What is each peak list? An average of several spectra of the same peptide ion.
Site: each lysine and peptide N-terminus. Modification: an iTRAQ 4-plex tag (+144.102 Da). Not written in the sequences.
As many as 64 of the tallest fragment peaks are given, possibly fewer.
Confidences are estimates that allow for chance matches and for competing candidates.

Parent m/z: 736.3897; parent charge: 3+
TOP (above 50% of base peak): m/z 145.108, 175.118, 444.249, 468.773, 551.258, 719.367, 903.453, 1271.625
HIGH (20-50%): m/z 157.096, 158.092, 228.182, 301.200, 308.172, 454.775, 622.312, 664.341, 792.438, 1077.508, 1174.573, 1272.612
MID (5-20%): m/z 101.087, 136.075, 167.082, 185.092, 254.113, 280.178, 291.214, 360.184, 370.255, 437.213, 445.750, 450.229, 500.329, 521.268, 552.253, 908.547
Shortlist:
  YENLKPPSSPSPTASSTR 0.99
Chemical formula: C90[13C]6H155N25[15N]2O32
Monoisotopic mass: 2206.1473 Da
Bonds covered: 13 of 17
Protein match: Protein TIC 62, chloroplastic (TIC62, Q8H0U5)
Position in protein: 451-468
Order taken from the database: P10-S11, S15-T17
Labelled peaks: y1 at 175.12, y4 at 450.23, y5 at 521.27, y6 at 622.31, y7 at 719.37, y7 2+ at 360.18, y9 at 903.45, y11 at 1077.51, y12 at 1174.57, y13 at 1271.63, b1 at 308.17, b2 at 437.21, b3 at 551.26, b4 at 664.34, b5 2+ at 468.77, y1-NH3 at 158.09, a1 at 280.18, int(PS-CO) at 157.10, int(PS-H2O) at 167.08, int(PS) at 185.09, int(KP) at 370.26, int(NLK) at 500.33, imm. Y at 136.08, whole tag at 145.11, b3 iso1 at 552.25, y13 iso1 at 1272.61

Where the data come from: Derived from Arabidopsis thaliana. Fragmentation used: HCD.